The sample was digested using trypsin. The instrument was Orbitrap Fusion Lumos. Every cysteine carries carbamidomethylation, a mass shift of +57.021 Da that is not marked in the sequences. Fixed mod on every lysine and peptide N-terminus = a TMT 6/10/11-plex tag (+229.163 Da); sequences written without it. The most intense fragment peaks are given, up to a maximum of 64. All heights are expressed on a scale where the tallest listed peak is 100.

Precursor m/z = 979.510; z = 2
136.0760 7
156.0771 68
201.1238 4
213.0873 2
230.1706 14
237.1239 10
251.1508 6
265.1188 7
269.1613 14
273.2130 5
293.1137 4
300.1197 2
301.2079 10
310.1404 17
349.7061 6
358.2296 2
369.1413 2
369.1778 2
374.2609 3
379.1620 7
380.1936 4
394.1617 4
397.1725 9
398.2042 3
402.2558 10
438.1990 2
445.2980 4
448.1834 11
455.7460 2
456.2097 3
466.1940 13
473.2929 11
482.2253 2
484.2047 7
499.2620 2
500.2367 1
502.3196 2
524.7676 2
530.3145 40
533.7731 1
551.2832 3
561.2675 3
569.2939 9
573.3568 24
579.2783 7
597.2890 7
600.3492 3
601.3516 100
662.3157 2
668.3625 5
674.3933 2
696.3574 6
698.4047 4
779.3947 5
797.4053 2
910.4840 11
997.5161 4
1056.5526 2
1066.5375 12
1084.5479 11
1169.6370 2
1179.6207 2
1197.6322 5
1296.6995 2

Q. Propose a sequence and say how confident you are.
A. ATAGAPPDSSLVTYELH
Estimated probability: 0.99

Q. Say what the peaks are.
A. 156.0771 [y1] | 269.1613 [y2] | 398.2042 [y3] | 561.2675 [y4] | 662.3157 [y5] | 524.7676 [y9 2+] | 301.2079 [b1] | 402.2558 [b2] | 473.2929 [b3] | 530.3145 [b4] | 601.3516 [b5] | 698.4047 [b6] | 910.4840 [b8] | 997.5161 [b9] | 1084.5479 [b10] | 1197.6322 [b11] | 1296.6995 [b12] | 251.1508 [y2-H2O] | 380.1936 [y3-H2O] | 1066.5375 [b10-H2O] | 1179.6207 [b11-H2O] | 273.2130 [a1] | 374.2609 [a2] | 445.2980 [a3] | 502.3196 [a4] | 573.3568 [a5] | 1056.5526 [a10] | 1169.6370 [a11] | 201.1238 [int. SL] | 213.0873 [int. PD] | 237.1239 [int. TY-CO] | 265.1188 [int. TY] | 293.1137 [int. YE] | 300.1197 [int. PDS] | 310.1404 [int. PPD] | 394.1617 [int. TYE] | 397.1725 [int. PPDS] | 484.2047 [int. PPDSS] | 500.2367 [int. PDSSL] | 597.2890 [int. PPDSSL] | 136.0760 [Y immonium] | 230.1706 [intact tag]

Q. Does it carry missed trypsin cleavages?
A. None.

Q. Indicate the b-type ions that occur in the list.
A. b1, b2, b3, b4, b5, b6, b8, b9, b10, b11 and b12.

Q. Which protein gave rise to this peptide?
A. Dynactin subunit 2 (Dctn2, Q99KJ8), residues 195 to 211.

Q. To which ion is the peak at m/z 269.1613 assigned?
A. The peak at m/z 269.1613 belongs to y2, i.e. the last 2 residues (LH), charge 1+.